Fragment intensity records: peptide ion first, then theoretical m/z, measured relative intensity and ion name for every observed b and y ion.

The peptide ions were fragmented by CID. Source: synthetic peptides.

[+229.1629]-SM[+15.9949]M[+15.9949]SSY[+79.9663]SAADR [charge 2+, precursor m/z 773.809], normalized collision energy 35
290.146 120 y2
317.202 110 b1
361.183 150 y3
425.161 10 y7²⁺
432.220 110 y4
464.238 180 b2
468.677 20 y8²⁺
519.252 120 y5
542.194 80 y9²⁺
611.273 260 b3
615.712 20 y10²⁺
698.305 260 b4
762.282 250 y6
785.337 40 b5
849.314 70 y7
936.346 320 y8
1028.367 180 b6
1083.381 200 y9
1115.399 40 b7
1186.436 230 b8
1230.417 140 y10
1257.473 280 b9
1372.500 999 b10

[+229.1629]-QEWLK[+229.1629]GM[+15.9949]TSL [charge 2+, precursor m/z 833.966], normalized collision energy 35
358.229 240 b1
487.271 579 b2
524.238 20 y5
572.350 999 b5²⁺
600.861 190 b6²⁺
673.351 310 b3
674.378 509 b7²⁺
724.902 509 b8²⁺
768.418 669 b9²⁺
786.435 430 b4
881.496 200 y6
994.580 160 y7
1143.693 130 b5
1180.660 330 y8
1200.714 40 b6
1309.702 180 y9
1448.797 120 b8

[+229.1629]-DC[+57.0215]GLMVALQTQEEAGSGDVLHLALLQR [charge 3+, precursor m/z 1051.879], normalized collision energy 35
303.178 11 y2
345.197 54 b1
416.262 206 y3
425.767 76 y7²⁺
482.309 54 y8²⁺
505.228 109 b2
529.346 326 y4
531.843 206 y9²⁺
562.249 65 b3
589.356 43 y10²⁺
600.383 554 y5
617.867 141 y11²⁺
661.383 87 y12²⁺
675.333 304 b4
689.894 271 y13²⁺
713.467 847 y6
725.412 250 y14²⁺
789.934 33 y15²⁺
806.374 673 b5
850.526 825 y7
854.455 206 y16²⁺
905.442 999 b6
918.484 174 y17²⁺
963.610 619 y8
969.008 163 y18²⁺
976.479 825 b7
1033.037 489 y19²⁺
1062.678 174 y9
1089.563 945 b8
1125.098 174 y21²⁺
1174.632 87 y22²⁺
1177.705 54 y10
1217.622 803 b9
1221.086 836 b21²⁺
1234.727 489 y11
1240.152 130 y23²⁺
1277.628 879 b22²⁺
1296.694 109 y24²⁺
1313.146 456 b23²⁺
1318.670 217 b10
1321.759 271 y12
1325.205 98 y25²⁺
1369.688 554 b24²⁺
1378.780 619 y13
1405.220 271 y26²⁺
1426.230 402 b25²⁺
1446.728 152 b11
1449.817 434 y14
1490.260 348 b26²⁺
1575.771 163 b12
1578.860 271 y15
1704.813 119 b13
1707.902 119 y16
1775.851 87 b14
1832.872 87 b15
1835.961 43 y17
1919.904 22 b16
1937.009 65 y18
1976.926 22 b17

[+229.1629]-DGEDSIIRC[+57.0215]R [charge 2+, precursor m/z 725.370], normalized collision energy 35
335.150 40 y2
345.197 190 b1
402.219 10 b2
402.729 130 y6²⁺
460.243 40 y7²⁺
491.251 20 y3
531.261 120 b3
553.275 999 y9²⁺
558.298 60 b8²⁺
604.335 20 y4
638.314 160 b9²⁺
646.288 699 b4
733.320 10 b5
804.451 500 y6
846.404 30 b6
919.478 80 y7
959.488 40 b7
1105.542 130 y9
1115.589 30 b8
1275.620 50 b9

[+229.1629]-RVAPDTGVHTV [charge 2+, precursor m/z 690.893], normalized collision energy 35
356.193 110 y3
384.732 60 b5²⁺
386.271 130 b1
455.261 20 y4
463.766 20 b7²⁺
485.340 20 b2
498.261 30 y10²⁺
512.283 30 y5
513.301 140 b8²⁺
556.377 150 b3
581.830 999 b9²⁺
613.330 709 y6
632.354 769 b10²⁺
653.430 20 b4
768.457 989 b5
825.410 90 y8
869.504 30 b6
896.447 40 y9
926.526 40 b7
995.516 160 y10
1025.594 410 b8
1162.653 30 b9

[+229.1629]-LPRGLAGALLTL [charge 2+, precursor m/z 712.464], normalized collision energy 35
233.150 30 y2
343.254 80 b1
419.279 10 b6²⁺
447.790 10 b7²⁺
483.308 150 b8²⁺
539.850 599 b9²⁺
541.340 10 y11²⁺
596.408 999 b3
646.916 759 b11²⁺
766.514 20 b5
837.551 30 b6
894.572 20 b7
965.609 100 b8
1078.693 200 b9
1081.673 200 y11
1191.777 140 b10